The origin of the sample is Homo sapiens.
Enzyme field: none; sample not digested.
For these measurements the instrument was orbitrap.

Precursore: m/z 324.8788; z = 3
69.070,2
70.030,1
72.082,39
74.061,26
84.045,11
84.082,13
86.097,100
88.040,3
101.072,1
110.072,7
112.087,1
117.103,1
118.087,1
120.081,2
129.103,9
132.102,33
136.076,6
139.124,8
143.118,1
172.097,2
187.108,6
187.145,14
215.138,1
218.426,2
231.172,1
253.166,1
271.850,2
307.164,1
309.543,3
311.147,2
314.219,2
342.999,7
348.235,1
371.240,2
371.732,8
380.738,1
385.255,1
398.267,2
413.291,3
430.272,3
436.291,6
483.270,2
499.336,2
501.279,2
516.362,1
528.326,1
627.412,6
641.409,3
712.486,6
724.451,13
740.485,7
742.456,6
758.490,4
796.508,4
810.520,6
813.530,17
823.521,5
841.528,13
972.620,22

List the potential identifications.
TLRKKDVL
Certainty: near certain, 99%

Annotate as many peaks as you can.
immonium V = 72.082, a1 = 74.061, immonium K-NH3 = 84.082, immonium L/I = 86.097, immonium D = 88.040, immonium R-NH3 = 112.087, y1 = 132.102, a2 = 187.145, b2 = 215.138, y2 = 231.172, b5 2+ = 314.219, b3 = 371.240, b6 2+ = 371.732, y7 2+ = 436.291, b4 = 499.336, internal RKKD = 528.326, b6-H2O = 724.451, y6-H2O = 740.485, b6 = 742.456, y6 = 758.490, a7 = 813.530, b7-H2O = 823.521, b7 = 841.528, precursor = 972.620

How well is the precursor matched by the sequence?
That is an error of +1.9 ppm, since the calculated m/z is 324.8782.

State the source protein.
Serine/threonine-protein kinase LATS1 (LATS1, O95835), residues 735 to 742 (other genes whose proteins hold it: 1).

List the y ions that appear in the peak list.
y1, y2, y6 and y7.